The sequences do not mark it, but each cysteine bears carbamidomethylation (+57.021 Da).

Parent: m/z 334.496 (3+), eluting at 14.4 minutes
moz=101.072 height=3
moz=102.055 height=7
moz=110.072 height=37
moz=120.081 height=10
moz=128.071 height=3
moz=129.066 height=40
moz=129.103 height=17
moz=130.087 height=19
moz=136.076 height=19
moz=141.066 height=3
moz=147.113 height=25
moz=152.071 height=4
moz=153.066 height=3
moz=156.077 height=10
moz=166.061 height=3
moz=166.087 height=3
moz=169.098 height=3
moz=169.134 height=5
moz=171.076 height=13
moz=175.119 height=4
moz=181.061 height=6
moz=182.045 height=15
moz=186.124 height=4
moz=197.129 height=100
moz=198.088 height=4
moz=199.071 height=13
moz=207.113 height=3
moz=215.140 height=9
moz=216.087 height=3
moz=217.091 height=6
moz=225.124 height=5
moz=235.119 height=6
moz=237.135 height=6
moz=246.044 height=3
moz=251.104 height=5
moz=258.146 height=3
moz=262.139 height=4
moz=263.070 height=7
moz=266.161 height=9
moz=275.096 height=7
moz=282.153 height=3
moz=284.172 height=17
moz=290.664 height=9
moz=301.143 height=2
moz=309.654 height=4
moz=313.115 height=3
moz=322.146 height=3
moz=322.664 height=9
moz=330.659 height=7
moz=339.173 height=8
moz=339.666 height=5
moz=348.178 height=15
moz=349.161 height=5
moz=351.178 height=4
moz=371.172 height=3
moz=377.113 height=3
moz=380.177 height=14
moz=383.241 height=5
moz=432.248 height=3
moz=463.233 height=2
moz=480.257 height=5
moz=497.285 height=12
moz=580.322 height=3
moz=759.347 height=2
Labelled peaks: y1 +K (147.113), y2 +H (284.172), y3 +V (383.241), y4 +N (497.285), y5++ +M(ox) (322.664), y6 +D (759.347), y6++ (380.177), y1-H2O (129.103), y1-NH3 (130.087), y2-H2O (266.161), y4-NH3 (480.257), y5-CH4SO (580.322), y5-CH4SO++ (290.664), y6-CH4SO++ (348.178), y6-H2O++ (371.172), b2-H2O (225.124), a1 (102.055), a2 (215.140), int(NVH) (351.178), int(DM(ox)N) (377.113), imm. H (110.072)
Best candidate: EIDM(ox)NVHK - 99%
Chemical formula: C41H68N12O15S
Explained intensity: 39%
Measured neutral mass: 1000.466 Da
Order taken from the database: E1-I2

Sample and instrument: Protease for the digest: trypsin. Recorded with HCD fragmentation (instrument: Q Exactive HF).